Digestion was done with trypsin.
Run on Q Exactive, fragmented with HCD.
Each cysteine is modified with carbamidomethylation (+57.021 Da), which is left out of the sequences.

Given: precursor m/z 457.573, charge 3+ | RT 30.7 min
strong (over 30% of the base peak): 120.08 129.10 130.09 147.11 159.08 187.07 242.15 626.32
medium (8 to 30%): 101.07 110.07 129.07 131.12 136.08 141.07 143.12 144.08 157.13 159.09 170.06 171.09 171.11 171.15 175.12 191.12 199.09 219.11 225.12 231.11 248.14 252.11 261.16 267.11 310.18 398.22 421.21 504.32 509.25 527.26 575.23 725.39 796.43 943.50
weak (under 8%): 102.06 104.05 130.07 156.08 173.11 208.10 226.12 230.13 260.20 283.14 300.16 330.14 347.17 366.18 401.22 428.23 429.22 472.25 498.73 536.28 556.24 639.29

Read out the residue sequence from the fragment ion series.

Precursor m/z = 457.573, charge = 3+, neutral mass = 1369.697 Da.

From the C-terminus, the y series, with water plus one proton (19.018) as its origin:
y1 147.11: +128.09 = K
y2 261.16: +114.05 = N
y3 398.22: +137.06 = H
y4 527.26: +129.04 = E
y5 626.32: +99.06 = V
y6 725.39: +99.07 = V
y7 796.43: +71.04 = A
y8 943.50: +147.07 = F
How far from the last y ion to MH+? 427.20 = a stretch of undetermined residues

The b-ion series, read from the N-terminus, with a start of 1.007 (one proton):
b? 187.07: +186.06 = a gap that could be W, or A + D, or E + G
b? 300.16: +113.09 = L/I

The complement of y 943.50 lies 128.05 from b 300.16: Q

Partial sequence: (186.06 Da)LQFAVVEHNK. Leu and Ile weigh the same, so both are written L.

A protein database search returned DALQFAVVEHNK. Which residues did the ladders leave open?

DA weighs 186.064, for the gap of 186.06.
Peptide mass: 1369.699 Da (calculated).

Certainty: firm
Annotated peaks: 147.11 (y1), 261.16 (y2), 398.22 (y3), 527.26 (y4), 626.32 (y5), 725.39 (y6), 796.43 (y7), 943.50 (y8), 472.25 (y8++), 536.28 (y9++), 187.07 (b2), 300.16 (b3), 129.10 (y1-H2O), 130.09 (y1-NH3), 509.25 (y4-H2O), 159.08 (a2), 143.12 (int. AV-CO), 171.11 (int. AV), 191.12 (int. FA-CO), 219.11 (int. FA), 242.15 (int. LQ), 252.11 (int. HN), 267.11 (int. EH), 347.17 (int. QFA), 366.18 (int. VEH), 101.07 (Q immonium), 102.06 (E immonium), 110.07 (H immonium), 120.08 (F immonium)